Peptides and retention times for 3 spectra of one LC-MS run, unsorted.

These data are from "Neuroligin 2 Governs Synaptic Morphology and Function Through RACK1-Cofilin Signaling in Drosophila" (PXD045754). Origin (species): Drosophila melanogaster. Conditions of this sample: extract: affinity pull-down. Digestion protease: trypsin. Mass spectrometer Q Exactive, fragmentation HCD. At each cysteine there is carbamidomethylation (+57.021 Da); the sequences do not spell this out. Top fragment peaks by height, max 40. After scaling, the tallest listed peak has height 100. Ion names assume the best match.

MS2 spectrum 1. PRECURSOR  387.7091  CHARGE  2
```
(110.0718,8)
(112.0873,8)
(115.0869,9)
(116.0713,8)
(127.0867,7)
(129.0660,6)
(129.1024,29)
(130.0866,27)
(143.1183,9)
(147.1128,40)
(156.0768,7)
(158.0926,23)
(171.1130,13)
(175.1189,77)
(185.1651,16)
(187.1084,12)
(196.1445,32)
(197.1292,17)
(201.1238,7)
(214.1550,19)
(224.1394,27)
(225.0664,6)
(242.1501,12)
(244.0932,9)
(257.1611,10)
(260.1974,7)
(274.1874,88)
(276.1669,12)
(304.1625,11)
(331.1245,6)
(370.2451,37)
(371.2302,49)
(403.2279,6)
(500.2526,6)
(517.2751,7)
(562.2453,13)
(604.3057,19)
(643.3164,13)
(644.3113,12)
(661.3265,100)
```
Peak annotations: 175.1189 is y1, 274.1874 is y2, 403.2279 is y3, 517.2751 is y4, 604.3057 is y5, 661.3265 is y6, 171.1130 is b2, 158.0926 is y1-NH3, 257.1611 is y2-NH3, 643.3164 is y6-H2O, 143.1183 is a2, 244.0932 is int NE, 331.1245 is int SNE, 112.0873 is imm R-NH3
Possible peptides:
1. IGSNEVR, confident
Elution time: 13.3 minutes

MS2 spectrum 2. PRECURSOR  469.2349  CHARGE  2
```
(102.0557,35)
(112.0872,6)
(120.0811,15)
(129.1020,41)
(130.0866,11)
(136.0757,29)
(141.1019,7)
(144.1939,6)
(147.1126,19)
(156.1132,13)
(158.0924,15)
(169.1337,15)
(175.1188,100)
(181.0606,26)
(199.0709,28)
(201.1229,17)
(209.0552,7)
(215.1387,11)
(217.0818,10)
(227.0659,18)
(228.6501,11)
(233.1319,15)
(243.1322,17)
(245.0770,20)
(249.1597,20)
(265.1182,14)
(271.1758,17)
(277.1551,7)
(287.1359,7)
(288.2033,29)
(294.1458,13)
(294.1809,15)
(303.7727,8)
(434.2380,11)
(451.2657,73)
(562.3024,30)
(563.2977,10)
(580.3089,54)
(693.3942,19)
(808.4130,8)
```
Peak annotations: 175.1188 is y1, 288.2033 is y2, 451.2657 is y3, 580.3089 is y4, 693.3942 is y5, 808.4130 is y6, 245.0770 is b2, 158.0924 is y1-NH3, 271.1758 is y2-NH3, 434.2380 is y3-NH3, 562.3024 is y4-H2O, 227.0659 is b2-H2O, 102.0557 is a1, 217.0818 is a2, 215.1387 is int LE-CO, 243.1322 is int LE, 249.1597 is int YL-CO, 277.1551 is int YL, 112.0872 is imm R-NH3, 136.0757 is imm Y
Possible peptides:
1. EDLEYLR, confident
Elution time: 39.0 minutes

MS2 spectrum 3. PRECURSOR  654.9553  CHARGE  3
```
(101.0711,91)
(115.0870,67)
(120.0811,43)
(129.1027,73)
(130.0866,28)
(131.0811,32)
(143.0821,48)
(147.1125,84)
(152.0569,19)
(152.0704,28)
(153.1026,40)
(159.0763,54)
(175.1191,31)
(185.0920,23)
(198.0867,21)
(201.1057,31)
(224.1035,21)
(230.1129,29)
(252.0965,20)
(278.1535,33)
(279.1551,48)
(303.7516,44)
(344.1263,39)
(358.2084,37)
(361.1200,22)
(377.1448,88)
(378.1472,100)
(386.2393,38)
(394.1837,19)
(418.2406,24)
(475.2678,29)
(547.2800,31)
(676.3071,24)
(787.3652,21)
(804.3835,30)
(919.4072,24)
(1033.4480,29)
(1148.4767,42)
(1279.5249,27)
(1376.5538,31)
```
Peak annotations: 147.1125 is y1, 418.2406 is y3, 547.2800 is y4, 804.3835 is y6, 919.4072 is y7, 1033.4480 is y8, 1148.4767 is y9, 1279.5249 is y10, 1376.5538 is y11, 143.0821 is b2, 129.1027 is y1-H2O, 130.0866 is y1-NH3, 787.3652 is y6-NH3, 394.1837 is y6-NH3^2+, 115.0870 is a2, 230.1129 is int SAA, 344.1263 is int PMD, 101.0711 is imm Q
Possible peptides:
1. AAQSAASPMDNDQEERDK, confident
Elution time: 16.2 minutes